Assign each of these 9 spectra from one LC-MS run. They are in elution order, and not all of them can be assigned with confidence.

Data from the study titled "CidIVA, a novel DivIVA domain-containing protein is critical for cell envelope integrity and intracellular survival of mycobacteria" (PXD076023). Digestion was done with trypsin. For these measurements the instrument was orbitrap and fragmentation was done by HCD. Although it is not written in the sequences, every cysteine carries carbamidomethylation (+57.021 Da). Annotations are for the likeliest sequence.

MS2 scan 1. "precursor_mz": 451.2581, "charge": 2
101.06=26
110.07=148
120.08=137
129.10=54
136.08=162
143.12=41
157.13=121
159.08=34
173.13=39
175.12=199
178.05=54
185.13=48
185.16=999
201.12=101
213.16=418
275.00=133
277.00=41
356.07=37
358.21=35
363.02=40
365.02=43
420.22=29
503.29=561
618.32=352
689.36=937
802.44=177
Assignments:
LA-CO internal 157.13
AS internal 159.08
SI-CO internal 173.13
y1 175.12
LA internal 185.13
a2 185.16
SI internal 201.12
b2 213.16
y3-NH3 358.21
y5 503.29
y6 618.32
y7 689.36
y8 802.44
Plausible peptides: {"VLADGASIR": "90%"}

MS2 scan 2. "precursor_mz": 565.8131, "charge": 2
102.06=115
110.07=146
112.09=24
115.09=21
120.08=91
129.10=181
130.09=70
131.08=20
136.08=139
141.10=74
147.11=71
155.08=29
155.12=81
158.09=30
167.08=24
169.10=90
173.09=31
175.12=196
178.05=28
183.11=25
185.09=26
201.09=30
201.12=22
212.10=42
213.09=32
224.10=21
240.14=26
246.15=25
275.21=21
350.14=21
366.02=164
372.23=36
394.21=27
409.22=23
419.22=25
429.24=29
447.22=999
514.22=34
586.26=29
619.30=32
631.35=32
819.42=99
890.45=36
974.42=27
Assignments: none made
Plausible peptides: no peptide assigned

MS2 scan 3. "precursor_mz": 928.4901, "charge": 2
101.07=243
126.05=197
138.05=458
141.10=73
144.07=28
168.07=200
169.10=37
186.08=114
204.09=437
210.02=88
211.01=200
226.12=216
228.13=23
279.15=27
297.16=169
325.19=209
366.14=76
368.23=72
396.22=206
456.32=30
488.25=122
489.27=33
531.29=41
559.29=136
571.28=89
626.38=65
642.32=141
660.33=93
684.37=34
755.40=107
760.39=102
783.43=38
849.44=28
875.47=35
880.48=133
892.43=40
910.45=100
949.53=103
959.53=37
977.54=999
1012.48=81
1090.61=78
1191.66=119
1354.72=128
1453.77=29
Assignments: none made
Plausible peptides: unassigned

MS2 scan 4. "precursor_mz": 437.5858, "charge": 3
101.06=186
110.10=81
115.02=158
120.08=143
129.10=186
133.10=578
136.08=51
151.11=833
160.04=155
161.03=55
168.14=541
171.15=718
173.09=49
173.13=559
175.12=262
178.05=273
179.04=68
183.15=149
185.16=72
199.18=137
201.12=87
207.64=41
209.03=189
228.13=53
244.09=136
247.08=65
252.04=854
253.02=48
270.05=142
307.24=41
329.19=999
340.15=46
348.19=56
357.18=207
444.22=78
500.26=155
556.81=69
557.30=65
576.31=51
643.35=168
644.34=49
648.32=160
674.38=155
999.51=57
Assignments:
a2 171.15
y1 175.12
y3 329.19
LNE internal 357.18
y4 444.22
y9^2 500.26
y10^2 556.81
y6 643.35
y9 999.51
Plausible peptides: {"VVLNEIAKDPGR": "90%"}

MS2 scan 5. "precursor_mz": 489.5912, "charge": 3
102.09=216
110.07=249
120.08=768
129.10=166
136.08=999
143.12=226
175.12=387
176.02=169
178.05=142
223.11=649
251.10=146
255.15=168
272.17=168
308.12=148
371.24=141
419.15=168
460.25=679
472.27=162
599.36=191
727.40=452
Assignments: none made
Plausible peptides: unassigned

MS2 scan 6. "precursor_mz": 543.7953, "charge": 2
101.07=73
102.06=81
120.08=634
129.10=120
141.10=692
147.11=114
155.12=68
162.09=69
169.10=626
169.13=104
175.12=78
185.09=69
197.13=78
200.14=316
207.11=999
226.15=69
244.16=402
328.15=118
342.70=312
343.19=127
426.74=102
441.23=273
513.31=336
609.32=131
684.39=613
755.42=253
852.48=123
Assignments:
immonium E 102.06
immonium F 120.08
y1-H2O 129.10
PA-CO internal 141.10
y1 147.11
PA internal 169.10
a2 207.11
y2-H2O 226.15
y2 244.16
PTE internal 328.15
y6^2 342.70
y8^2 426.74
PTEL internal 441.23
PAPTEL internal 609.32
y6 684.39
y7 755.42
y8 852.48
Plausible peptides: {"SFPAPTELPK": "90%"}

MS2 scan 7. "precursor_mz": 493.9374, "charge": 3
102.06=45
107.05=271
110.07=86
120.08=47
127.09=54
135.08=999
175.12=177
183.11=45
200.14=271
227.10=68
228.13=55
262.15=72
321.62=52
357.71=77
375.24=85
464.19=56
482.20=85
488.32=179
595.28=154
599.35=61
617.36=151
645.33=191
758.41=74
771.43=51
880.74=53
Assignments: none made
Plausible peptides: no confident match

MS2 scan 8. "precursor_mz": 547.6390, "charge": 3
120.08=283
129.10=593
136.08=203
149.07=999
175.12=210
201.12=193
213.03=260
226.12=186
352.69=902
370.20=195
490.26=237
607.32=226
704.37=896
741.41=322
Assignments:
immonium F 120.08
y1 175.12
SL internal 201.12
y6^2 352.69
y5 607.32
y6 704.37
b7 741.41
Plausible peptides: {"SSLEKPVPVPGFEVR": "90%"}

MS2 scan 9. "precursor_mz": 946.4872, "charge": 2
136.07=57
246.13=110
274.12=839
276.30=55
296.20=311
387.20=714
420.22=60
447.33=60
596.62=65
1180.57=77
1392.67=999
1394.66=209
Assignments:
immonium Y 136.07
a2 246.13
b2 274.12
b3 387.20
y4 420.22
y13 1392.67
Plausible peptides: {"LCLIPDADLYNAITSGR": "80%", "something else": "20%"}